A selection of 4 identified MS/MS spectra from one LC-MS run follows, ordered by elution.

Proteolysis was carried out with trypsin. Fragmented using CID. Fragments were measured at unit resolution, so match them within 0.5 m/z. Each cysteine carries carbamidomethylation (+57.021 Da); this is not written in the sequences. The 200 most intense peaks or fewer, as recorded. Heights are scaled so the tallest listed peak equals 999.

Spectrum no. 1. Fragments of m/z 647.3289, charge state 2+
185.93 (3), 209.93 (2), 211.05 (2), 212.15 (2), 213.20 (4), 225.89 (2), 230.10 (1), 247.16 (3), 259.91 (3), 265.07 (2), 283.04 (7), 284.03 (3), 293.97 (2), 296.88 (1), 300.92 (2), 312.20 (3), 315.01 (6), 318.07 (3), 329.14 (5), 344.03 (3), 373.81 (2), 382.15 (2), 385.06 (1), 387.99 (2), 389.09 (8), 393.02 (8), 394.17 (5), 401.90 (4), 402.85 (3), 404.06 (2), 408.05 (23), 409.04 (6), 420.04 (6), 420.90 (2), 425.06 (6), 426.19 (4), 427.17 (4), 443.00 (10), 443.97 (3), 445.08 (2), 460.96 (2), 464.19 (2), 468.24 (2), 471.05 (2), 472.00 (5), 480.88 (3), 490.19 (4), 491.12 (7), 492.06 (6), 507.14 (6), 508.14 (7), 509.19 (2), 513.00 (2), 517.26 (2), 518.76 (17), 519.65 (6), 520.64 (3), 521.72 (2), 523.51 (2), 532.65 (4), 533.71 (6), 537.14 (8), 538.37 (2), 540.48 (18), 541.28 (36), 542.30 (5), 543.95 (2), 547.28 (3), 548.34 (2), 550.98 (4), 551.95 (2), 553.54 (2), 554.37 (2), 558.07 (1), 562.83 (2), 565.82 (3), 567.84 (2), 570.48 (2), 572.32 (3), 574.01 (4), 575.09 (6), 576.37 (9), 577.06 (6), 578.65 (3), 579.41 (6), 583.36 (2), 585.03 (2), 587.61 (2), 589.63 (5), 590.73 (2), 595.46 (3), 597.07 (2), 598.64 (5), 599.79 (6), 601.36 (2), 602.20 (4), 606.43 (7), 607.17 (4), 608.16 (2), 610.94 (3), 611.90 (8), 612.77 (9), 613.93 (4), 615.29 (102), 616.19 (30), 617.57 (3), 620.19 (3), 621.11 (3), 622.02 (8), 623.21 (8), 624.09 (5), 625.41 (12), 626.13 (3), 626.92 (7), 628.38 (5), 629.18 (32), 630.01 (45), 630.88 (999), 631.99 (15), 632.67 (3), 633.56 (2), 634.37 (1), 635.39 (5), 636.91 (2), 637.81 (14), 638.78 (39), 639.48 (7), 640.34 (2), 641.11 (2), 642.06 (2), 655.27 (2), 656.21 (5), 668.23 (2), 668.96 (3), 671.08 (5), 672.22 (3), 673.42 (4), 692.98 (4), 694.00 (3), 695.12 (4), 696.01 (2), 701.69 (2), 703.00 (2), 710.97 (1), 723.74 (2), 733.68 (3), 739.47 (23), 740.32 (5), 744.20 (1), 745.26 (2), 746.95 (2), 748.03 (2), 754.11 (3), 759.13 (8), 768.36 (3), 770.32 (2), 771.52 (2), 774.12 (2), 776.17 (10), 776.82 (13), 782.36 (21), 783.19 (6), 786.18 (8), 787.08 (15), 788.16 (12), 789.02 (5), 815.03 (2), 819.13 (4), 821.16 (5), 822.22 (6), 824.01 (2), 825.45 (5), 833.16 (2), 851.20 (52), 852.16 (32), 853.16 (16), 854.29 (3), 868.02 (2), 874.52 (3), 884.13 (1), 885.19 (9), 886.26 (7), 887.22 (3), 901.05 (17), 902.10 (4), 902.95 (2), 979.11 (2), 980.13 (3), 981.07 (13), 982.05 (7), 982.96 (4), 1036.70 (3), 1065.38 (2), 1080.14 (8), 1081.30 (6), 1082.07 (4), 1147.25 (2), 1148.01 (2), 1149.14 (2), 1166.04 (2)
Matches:
  AADGKPFVDVM[Oxidation]K 90%
Chemical formula: C57H92N14O18S
Precursor mass error: -0.2 ppm
Share of listed intensity explained: 4%
Peak identities: 851.20 y7, 852.16 y7 iso1

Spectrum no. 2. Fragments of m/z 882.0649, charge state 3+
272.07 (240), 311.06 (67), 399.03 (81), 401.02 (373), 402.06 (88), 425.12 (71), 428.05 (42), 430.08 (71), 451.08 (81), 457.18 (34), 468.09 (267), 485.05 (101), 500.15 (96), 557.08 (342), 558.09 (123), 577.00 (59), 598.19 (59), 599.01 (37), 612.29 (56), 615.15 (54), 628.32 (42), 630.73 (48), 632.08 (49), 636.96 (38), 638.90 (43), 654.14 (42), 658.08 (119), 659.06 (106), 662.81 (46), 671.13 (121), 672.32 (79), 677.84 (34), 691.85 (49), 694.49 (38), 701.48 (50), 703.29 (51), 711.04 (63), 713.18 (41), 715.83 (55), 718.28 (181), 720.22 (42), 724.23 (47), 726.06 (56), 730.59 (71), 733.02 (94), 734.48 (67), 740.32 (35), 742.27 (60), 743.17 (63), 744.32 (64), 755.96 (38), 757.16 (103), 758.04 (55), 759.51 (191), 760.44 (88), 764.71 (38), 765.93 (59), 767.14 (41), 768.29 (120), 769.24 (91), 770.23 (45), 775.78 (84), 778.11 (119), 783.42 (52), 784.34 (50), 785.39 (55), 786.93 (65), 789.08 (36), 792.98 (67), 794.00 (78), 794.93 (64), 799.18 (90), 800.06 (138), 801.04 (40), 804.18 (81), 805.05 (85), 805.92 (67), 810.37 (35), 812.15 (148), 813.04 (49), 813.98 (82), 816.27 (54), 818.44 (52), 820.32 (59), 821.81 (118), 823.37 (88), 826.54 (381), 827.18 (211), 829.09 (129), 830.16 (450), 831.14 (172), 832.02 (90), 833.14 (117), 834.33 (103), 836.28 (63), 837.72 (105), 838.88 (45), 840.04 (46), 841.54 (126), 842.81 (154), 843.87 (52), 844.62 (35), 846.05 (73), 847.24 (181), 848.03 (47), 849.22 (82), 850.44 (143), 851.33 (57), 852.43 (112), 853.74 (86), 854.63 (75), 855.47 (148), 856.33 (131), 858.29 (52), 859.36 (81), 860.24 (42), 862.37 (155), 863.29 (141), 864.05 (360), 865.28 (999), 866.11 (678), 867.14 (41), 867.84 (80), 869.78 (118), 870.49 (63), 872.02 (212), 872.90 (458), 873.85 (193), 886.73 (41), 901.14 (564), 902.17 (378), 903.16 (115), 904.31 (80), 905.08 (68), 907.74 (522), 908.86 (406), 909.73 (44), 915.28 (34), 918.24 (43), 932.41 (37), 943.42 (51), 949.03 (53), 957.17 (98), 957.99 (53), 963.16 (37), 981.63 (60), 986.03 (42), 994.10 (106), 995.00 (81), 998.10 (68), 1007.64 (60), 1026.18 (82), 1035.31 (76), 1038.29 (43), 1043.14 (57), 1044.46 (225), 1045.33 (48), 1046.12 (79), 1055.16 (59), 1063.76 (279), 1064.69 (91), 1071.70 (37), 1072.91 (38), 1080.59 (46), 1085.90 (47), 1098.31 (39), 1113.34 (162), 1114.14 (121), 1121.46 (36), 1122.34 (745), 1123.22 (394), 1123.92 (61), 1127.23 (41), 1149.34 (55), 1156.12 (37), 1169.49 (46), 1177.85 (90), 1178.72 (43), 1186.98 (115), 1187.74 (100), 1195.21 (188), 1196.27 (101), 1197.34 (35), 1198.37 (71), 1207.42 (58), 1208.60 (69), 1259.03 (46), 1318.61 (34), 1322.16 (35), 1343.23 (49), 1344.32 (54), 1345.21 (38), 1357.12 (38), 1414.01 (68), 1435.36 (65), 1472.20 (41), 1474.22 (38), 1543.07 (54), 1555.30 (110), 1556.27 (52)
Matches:
  TEPSAATTAAPEEEEEVDETGVEPR 90%
Chemical formula: C108H170N28O49
Precursor mass error: +2.2 ppm
Share of listed intensity explained: 25%
Peak identities: 1122.34 b22++, 901.14 b10, 907.74 y16++, 830.16 b9, 401.02 y3, 557.08 y5 or b6, 1063.76 b21-H2O++, 468.09 b5-H2O, 272.07 y2, 1044.46 y19++ or b20++, 872.02 b17++ or y15++, 831.14 b9 iso1, 1113.34 y10-NH3 or b22-H2O++, 812.15 b9-H2O, 658.08 y6 or b7, 1186.98 b23++, 994.10 y18++ or b19++, 500.15 y4, 1177.85 b23-H2O++, 402.06 y3 iso1, 813.04 b9-H2O iso1

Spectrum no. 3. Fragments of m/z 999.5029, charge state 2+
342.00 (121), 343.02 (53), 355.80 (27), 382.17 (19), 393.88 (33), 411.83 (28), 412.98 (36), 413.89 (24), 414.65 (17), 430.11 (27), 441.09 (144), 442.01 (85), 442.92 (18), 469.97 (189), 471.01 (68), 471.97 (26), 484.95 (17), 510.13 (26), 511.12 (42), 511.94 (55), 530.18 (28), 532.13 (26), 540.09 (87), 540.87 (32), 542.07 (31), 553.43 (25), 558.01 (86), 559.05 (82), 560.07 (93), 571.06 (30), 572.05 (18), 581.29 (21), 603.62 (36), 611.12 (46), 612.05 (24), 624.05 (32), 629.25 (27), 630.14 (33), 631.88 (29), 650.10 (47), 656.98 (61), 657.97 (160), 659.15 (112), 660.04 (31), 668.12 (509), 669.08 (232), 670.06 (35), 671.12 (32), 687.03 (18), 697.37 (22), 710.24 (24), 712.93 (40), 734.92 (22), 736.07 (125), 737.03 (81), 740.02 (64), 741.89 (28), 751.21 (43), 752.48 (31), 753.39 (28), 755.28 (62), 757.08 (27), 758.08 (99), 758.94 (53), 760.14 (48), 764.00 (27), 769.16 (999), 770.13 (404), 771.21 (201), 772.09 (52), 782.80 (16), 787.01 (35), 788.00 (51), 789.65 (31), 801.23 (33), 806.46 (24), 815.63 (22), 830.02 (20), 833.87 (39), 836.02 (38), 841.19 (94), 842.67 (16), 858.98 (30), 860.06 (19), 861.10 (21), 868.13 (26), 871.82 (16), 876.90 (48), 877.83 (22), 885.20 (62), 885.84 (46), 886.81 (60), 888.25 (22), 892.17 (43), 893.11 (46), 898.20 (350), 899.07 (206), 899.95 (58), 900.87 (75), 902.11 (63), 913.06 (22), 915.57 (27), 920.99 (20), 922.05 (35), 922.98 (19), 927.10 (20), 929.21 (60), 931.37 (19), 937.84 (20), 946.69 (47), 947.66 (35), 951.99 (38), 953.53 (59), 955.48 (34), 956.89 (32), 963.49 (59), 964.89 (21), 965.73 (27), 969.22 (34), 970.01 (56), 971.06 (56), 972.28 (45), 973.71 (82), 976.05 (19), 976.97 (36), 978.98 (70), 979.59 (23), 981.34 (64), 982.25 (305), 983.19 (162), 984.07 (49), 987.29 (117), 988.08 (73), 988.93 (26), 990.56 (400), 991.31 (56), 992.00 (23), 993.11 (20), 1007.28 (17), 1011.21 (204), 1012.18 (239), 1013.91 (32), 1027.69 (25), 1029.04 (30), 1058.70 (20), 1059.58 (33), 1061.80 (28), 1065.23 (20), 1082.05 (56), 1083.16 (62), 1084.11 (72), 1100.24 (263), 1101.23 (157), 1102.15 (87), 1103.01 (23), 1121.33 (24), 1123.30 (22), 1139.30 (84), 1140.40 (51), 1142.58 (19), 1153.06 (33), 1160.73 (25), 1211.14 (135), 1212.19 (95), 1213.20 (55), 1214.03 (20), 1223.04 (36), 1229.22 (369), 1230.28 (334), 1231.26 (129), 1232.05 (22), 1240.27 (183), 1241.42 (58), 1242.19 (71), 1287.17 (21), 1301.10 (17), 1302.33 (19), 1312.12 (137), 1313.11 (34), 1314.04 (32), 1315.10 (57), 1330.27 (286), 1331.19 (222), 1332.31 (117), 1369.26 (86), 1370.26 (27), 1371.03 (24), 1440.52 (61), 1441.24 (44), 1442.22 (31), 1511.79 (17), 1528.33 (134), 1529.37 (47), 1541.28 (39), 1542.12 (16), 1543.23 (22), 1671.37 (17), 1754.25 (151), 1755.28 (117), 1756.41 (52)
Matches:
  VEVETAETQLETPTPEPK 99%
Chemical formula: C86H140N20O34
Precursor mass error: +3.6 ppm
Share of listed intensity explained: 46%
Peak identities: 769.16 y7, 668.12 y6, 770.13 y7 iso1, 990.56 parent-H2O++, 1229.22 b11, 898.20 y8, 1230.28 b11 iso1, 1330.27 b12, 1100.24 b10, 669.08 y6 iso1, 1331.19 b12 iso1, 899.07 y8 iso1, 1011.21 y9, 469.97 y4, 1240.27 y11, 1101.23 b10 iso1, 1528.33 b14, 987.29 b9, 758.08 b7, 841.19 b8-H2O, 540.09 b5-H2O, 558.01 b5, 1139.30 y10, 471.01 y4 iso1, 740.02 b7-H2O, 1440.52 y13, 1241.42 y11 iso1, 758.94 b7 iso1, 1140.40 y10 iso1, 650.10 y6-H2O, 1529.37 b14 iso1, 611.12 b6-H2O, 969.22 b9-H2O, 571.06 y5, 1121.33 y10-H2O, 612.05 b6-H2O iso1

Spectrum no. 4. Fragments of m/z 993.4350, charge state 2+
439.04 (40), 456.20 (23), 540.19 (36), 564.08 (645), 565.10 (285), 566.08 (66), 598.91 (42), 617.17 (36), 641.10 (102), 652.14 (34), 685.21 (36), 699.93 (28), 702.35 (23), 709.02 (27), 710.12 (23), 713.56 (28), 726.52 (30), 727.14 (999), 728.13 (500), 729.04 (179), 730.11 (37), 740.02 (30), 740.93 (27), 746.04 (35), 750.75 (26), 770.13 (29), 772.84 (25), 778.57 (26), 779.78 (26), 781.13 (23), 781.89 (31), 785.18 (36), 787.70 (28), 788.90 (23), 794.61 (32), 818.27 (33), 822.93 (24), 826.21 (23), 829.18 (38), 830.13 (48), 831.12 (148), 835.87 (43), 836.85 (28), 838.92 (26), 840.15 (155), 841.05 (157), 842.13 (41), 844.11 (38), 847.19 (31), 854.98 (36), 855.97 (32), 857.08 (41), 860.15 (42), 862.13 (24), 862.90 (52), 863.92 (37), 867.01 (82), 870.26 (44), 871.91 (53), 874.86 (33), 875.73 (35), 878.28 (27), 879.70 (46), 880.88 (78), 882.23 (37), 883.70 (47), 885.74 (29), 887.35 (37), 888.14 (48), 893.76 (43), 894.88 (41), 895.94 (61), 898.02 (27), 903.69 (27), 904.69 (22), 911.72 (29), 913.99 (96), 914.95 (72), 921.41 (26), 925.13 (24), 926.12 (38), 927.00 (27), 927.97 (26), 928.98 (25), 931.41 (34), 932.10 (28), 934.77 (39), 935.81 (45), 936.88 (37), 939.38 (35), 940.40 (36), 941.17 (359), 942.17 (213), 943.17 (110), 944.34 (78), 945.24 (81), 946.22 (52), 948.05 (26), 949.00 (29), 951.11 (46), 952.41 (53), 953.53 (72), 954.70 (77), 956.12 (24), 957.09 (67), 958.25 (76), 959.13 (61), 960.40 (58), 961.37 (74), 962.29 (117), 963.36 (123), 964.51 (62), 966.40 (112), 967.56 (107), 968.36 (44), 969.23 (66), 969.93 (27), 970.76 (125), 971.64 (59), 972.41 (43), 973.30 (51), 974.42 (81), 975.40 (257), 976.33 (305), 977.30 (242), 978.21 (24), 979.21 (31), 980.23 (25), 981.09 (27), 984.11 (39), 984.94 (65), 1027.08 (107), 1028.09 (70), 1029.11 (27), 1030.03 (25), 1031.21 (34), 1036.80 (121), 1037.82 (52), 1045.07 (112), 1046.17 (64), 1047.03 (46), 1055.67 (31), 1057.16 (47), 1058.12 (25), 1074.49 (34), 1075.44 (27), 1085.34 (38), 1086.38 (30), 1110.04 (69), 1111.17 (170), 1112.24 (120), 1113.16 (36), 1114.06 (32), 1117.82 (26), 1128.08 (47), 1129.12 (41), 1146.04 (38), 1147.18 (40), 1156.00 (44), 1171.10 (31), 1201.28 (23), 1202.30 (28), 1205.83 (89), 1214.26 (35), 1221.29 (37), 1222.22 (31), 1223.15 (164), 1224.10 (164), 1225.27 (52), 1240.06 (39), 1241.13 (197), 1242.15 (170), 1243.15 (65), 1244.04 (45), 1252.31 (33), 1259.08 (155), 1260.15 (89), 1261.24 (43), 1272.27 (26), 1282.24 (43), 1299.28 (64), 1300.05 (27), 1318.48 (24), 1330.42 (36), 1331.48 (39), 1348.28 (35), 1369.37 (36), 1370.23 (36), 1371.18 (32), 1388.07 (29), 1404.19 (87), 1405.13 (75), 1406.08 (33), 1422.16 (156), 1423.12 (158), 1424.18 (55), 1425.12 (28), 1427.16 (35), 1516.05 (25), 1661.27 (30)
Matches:
  EGEGEDEEGLTIYPYER 90%
Chemical formula: C85H124N20O35
Precursor mass error: +0.8 ppm
Share of listed intensity explained: 37%
Peak identities: 727.14 y5, 564.08 y4, 728.13 y5 iso1, 941.17 y7, 565.10 y4 iso1, 942.17 y7 iso1, 1241.13 b12-H2O, 1242.15 b12-H2O iso1, 1111.17 y9, 1423.12 b13 iso1, 1422.16 b13, 840.15 y6, 1259.08 b12, 1112.24 y9 iso1, 1045.07 b10, 1027.08 b10-H2O, 913.99 b9-H2O, 1260.15 b12 iso1, 1404.19 b13-H2O, 1405.13 b13-H2O iso1, 1028.09 b10-H2O iso1, 1046.17 b10 iso1, 598.91 b6-H2O, 1369.37 y11, 1370.23 y11 iso1, 746.04 b7, 932.10 b9